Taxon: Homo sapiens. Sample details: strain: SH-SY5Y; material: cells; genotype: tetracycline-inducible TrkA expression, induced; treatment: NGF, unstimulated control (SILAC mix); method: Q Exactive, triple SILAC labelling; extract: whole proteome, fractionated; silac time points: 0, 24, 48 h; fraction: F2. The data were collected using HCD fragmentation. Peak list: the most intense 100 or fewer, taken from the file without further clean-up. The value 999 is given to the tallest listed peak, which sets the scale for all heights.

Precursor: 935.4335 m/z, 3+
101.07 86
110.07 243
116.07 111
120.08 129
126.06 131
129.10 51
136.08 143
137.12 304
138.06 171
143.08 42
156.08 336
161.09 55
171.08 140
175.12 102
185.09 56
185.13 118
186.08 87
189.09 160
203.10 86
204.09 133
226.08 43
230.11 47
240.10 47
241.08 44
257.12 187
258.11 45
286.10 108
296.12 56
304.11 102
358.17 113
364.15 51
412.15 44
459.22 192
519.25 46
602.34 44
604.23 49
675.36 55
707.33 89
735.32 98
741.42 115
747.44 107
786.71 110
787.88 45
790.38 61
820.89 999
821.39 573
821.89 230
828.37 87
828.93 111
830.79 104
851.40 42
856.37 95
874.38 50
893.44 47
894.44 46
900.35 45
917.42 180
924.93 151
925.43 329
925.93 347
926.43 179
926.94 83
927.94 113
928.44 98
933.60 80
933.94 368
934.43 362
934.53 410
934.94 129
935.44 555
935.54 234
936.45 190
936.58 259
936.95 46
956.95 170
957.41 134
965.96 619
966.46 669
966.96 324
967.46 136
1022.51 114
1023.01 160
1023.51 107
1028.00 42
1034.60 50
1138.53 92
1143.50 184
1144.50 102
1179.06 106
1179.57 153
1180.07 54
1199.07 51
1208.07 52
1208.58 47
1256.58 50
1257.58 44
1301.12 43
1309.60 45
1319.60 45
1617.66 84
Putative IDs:
1. STDSGPSELPGPTHTTTGSTYSAITTTH, 0.99
Mods: none; Molecular formula: C117H182N32O48; Precursor error: +0.1 ppm; Share of listed intensity explained: 33%; Backbone bonds with an ion: 12 of 27; From protein: Rho family-interacting cell polarization regulator 1 (RIPOR1, Q6ZS17); Protein positions: 537-564; Species: Homo sapiens; Observed mass: 2803.279 Da; Order not shown by the fragments: S1-T2, S4-G5, P6-E8, G11-T17, G18-T20, Y21-I24
Assigned peaks: [(156.08, "y1"), (257.12, "y2"), (358.17, "y3"), (459.22, "y4"), (230.11, "y4^2"), (893.44, "y8"), (1138.53, "y11"), (917.42, "y18^2"), (965.96, "y19^2"), (1022.51, "y20^2"), (1179.06, "y23^2"), (189.09, "b2"), (304.11, "b3"), (874.38, "b9"), (956.95, "y19-H2O^2"), (171.08, "b2-H2O"), (286.10, "b3-H2O"), (856.37, "b9-H2O"), (161.09, "a2"), (110.07, "imm. H"), (136.08, "imm. Y"), (966.46, "y19^2 iso1"), (966.96, "y19^2 iso2"), (967.46, "y19^2 iso3"), (1023.01, "y20^2 iso1"), (1023.51, "y20^2 iso2"), (1179.57, "y23^2 iso1"), (1180.07, "y23^2 iso2")]